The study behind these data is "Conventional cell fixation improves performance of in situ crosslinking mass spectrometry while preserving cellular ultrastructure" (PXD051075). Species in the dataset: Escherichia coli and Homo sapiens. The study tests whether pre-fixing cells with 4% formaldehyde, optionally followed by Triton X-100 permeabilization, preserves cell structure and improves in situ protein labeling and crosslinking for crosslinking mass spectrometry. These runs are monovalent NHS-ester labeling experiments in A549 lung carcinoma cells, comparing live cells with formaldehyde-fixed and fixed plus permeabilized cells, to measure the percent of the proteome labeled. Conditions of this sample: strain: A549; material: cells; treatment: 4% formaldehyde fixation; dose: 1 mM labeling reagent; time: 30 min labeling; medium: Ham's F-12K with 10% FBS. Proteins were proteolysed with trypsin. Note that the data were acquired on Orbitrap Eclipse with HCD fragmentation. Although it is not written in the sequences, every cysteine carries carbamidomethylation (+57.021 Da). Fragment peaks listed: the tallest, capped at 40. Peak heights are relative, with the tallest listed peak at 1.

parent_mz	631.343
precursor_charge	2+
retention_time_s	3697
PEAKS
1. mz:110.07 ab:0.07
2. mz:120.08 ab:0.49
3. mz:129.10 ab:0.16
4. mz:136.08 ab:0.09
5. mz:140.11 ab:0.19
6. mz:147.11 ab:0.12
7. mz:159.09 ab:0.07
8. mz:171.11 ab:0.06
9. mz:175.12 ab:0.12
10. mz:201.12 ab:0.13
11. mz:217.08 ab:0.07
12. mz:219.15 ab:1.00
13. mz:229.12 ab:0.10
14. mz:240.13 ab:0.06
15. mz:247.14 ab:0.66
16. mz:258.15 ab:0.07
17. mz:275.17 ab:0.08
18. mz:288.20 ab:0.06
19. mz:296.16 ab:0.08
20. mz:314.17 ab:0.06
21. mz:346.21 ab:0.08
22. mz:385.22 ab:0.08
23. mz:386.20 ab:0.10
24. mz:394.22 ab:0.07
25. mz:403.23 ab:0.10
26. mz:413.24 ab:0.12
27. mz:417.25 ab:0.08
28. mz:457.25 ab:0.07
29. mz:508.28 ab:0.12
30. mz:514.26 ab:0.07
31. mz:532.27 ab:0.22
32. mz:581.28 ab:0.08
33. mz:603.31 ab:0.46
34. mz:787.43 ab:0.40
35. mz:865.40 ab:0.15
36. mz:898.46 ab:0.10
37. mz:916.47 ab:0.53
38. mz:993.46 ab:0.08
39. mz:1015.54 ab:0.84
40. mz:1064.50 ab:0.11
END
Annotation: y1 +K = 147.11, y2 +Q = 275.17, y3 +Q = 403.23, y4 +E = 532.27, y5 +A = 603.31, y6 +K[+56.0262] = 787.43, y6++ = 394.22, y7 +E = 916.47, y8 +V = 1015.54, y8++ = 508.28, b2 +FV = 247.14, b3 +V = 346.21, y1-H2O = 129.10, y2-NH3 = 258.15, y3-NH3 = 386.20, y4-H2O = 514.26, y6-H2O++ = 385.22, y7-H2O = 898.46, a2 = 219.15, int(VE-CO) = 201.12, int(VE) = 229.12, int(EK[+56.0262]-H2O) = 296.16, int(EK[+56.0262]) = 314.17, int(VEK[+56.0262]) = 413.24, F immonium = 120.08
Candidate peptides:
- FVVEK[+56.0262]AEQQK (probable)
Chemical formula: C57H92N14O18; Calculated mass: 1260.6714 Da; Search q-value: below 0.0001; Protein: Prohibitin 1 (PHB1, P35232); Residues: 198-207; Species: Homo sapiens; Observed mass: 1260.671 Da; Residues whose order the peaks leave open: F1-V2